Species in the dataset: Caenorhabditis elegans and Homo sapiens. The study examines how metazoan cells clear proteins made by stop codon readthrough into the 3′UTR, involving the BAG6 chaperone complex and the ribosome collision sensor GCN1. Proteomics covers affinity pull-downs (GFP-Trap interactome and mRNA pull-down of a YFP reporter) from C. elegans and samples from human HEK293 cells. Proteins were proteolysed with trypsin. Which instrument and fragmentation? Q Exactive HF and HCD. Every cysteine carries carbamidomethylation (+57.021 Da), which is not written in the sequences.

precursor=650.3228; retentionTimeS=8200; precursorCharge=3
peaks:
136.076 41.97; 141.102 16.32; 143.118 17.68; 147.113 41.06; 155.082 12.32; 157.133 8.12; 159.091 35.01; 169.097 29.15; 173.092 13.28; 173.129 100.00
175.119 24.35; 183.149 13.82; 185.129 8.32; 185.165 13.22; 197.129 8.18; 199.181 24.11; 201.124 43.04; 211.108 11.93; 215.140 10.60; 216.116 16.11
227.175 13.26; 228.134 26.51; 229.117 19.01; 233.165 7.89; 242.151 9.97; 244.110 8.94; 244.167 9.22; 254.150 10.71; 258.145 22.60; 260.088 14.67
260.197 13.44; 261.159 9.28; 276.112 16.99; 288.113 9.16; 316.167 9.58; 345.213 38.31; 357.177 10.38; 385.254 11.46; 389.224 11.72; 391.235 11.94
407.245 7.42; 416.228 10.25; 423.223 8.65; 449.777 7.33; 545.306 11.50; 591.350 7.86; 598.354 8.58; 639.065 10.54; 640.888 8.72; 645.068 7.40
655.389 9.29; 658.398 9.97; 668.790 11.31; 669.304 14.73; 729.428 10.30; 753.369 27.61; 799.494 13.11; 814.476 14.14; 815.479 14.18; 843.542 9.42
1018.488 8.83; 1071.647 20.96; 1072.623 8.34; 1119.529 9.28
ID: TVGWPAFATHDETLFEK (0.70)
Neutral mass: 1947.947 Da
Peaks accounted for: y1 at 147.113, y3 at 423.223, y8 at 1018.488, y9 at 1119.529, y13++ at 753.369, b2 at 201.124, b3 at 258.145, a2 at 173.129, int PAF at 316.167, Imm-W at 159.091